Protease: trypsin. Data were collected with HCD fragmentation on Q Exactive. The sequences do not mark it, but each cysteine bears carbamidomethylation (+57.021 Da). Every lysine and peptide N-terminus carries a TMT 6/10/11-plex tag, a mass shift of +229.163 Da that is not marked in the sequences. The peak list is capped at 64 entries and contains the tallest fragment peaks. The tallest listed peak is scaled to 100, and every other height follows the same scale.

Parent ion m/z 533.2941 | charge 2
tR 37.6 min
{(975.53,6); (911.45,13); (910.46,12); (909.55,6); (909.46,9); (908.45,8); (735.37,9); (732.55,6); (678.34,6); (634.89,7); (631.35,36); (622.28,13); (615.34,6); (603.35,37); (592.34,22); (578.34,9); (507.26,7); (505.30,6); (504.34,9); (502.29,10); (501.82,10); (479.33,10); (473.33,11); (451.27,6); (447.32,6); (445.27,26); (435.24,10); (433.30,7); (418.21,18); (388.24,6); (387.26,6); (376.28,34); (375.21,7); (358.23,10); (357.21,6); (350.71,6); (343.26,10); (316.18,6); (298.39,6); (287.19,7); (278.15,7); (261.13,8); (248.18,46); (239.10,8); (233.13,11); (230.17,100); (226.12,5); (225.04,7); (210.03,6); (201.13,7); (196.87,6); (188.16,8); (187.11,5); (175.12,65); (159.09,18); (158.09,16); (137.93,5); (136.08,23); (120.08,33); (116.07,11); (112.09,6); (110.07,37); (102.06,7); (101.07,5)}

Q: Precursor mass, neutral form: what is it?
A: In daltons, 1064.574, from (m/z − 1.00728) × 2.

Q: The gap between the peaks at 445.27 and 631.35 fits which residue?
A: The two peaks differ by 186.08; this matches tryptophan (W), residue mass 186.08.

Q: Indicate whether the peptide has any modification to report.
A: None.

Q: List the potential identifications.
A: GTGWPYR
Conf.: highly likely, 90%
Runners-up: -

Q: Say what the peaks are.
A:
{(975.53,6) n/a; (911.45,13) n/a; (910.46,12) n/a; (909.55,6) n/a; (909.46,9) n/a; (908.45,8) n/a; (735.37,9) n/a; (732.55,6) n/a; (678.34,6) y5; (634.89,7) n/a; (631.35,36) b4; (622.28,13) n/a; (615.34,6) n/a; (603.35,37) a4; (592.34,22) n/a; (578.34,9) n/a; (507.26,7) n/a; (505.30,6) n/a; (504.34,9) n/a; (502.29,10) n/a; (501.82,10) n/a; (479.33,10) n/a; (473.33,11) n/a; (451.27,6) n/a; (447.32,6) n/a; (445.27,26) b3; (435.24,10) y3; (433.30,7) n/a; (418.21,18) y3-NH3; (388.24,6) b2; (387.26,6) n/a; (376.28,34) n/a; (375.21,7) n/a; (358.23,10) n/a; (357.21,6) n/a; (350.71,6) n/a; (343.26,10) n/a; (316.18,6) n/a; (298.39,6) n/a; (287.19,7) b1; (278.15,7) n/a; (261.13,8) n/a; (248.18,46) n/a; (239.10,8) n/a; (233.13,11) n/a; (230.17,100) cleaved tag; (226.12,5) n/a; (225.04,7) n/a; (210.03,6) n/a; (201.13,7) n/a; (196.87,6) n/a; (188.16,8) n/a; (187.11,5) n/a; (175.12,65) y1; (159.09,18) Imm-W; (158.09,16) y1-NH3; (137.93,5) n/a; (136.08,23) Imm-Y; (120.08,33) n/a; (116.07,11) n/a; (112.09,6) Imm-R-NH3; (110.07,37) n/a; (102.06,7) n/a; (101.07,5) n/a}

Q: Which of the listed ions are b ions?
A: b1, b2, b3 and b4.

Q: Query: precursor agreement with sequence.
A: +12.2 ppm, based on a calculated m/z of 533.2876.

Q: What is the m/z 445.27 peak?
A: The signal at m/z 445.27 is annotated b3: the first 3 residues (GTG), charge 1+.

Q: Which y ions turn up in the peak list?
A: y1, y3 and y5.